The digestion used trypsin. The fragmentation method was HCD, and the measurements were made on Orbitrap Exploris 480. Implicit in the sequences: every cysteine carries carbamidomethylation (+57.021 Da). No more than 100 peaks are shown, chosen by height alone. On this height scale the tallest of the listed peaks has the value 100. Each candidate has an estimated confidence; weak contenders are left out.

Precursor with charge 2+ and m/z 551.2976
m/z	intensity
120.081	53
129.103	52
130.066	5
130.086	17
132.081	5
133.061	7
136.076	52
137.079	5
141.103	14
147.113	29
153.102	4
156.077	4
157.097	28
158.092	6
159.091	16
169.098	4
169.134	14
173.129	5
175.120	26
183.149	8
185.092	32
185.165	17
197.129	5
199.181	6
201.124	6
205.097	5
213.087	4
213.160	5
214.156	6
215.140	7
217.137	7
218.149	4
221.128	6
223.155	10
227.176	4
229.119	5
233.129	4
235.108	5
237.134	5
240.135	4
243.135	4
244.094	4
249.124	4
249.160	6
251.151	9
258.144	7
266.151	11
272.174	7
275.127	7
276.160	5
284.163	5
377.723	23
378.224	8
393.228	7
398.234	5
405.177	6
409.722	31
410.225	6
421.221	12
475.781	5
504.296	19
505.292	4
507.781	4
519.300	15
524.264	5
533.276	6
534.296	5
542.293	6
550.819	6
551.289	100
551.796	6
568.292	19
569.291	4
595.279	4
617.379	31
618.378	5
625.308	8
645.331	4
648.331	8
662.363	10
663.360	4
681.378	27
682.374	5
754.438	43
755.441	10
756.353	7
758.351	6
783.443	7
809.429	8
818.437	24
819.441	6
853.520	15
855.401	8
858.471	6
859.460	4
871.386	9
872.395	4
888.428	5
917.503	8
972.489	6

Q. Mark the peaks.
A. F immonium = 120.081; y6-CH4SO = 754.438; b2 = 185.092; y6++ = 409.722; y5-CH4SO = 617.379; a2 = 157.097; b6 = 681.378; y1 = 175.120; y6 = 818.437; y6-CH4SO++ = 377.723; y4-CH4SO = 504.296; y4 = 568.292; precursor-CH4SO++ = 519.300; b4 = 421.221; b3-H2O = 266.151; y6-CH4SO M+1 = 755.441; y6-CH4SO++ M+1 = 378.224; y7 = 917.503; a4 = 393.228; y6++ M+1 = 410.225; y6 M+1 = 819.441; y1-NH3 = 158.092; precursor-H2O++ = 542.293; y5-CH4SO M+1 = 618.378; y8-CH4SO++ = 475.781; b3 = 284.163; y8++ = 507.781; y4 M+1 = 569.291

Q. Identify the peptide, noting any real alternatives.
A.
#1 SPVHLFM(ox)VR - near certain, 99%

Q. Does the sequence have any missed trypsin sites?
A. Count: 0.

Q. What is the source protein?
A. 26S proteasome non-ATPase regulatory subunit 2 (A0A8R1WNQ0), residues 770 to 778.